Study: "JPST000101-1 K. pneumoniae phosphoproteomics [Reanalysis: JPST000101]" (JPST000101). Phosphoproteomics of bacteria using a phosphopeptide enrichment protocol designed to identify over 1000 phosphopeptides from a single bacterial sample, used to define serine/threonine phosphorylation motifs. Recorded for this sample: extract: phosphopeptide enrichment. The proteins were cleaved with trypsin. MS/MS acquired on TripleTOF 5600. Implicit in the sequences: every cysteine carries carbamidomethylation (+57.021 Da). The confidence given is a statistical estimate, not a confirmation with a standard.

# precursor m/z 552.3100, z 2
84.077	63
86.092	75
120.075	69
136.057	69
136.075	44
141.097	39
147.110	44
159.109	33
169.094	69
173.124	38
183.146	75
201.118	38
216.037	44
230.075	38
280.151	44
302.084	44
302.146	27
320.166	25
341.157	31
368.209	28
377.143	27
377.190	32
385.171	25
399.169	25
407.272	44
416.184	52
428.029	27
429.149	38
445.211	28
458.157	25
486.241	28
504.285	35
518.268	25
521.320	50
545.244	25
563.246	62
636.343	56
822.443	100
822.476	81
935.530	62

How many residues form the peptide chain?
Its length is 10 residues.

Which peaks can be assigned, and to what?
ion	m/z
y1+ +K	147.110
y3+ +FL	407.272
y4+ +N	521.320
y5+ +D	636.343
y6++ +V	368.209
y7+ +S	822.443
y8+ +I	935.530
b2+ +AP	169.094
y4-NH3+	504.285
SVDN internal	416.184

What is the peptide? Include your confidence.
APISVDNFLK
ID confidence: 0.99

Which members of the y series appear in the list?
y1, y3, y4, y5, y6, y7 and y8.

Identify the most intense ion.
m/z 822.443 is y7+: the last 7 residues (SVDNFLK), charge 1+.

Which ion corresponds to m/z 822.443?
That's y7+ at m/z 822.443, in other words the last 7 residues (SVDNFLK), charge 1+.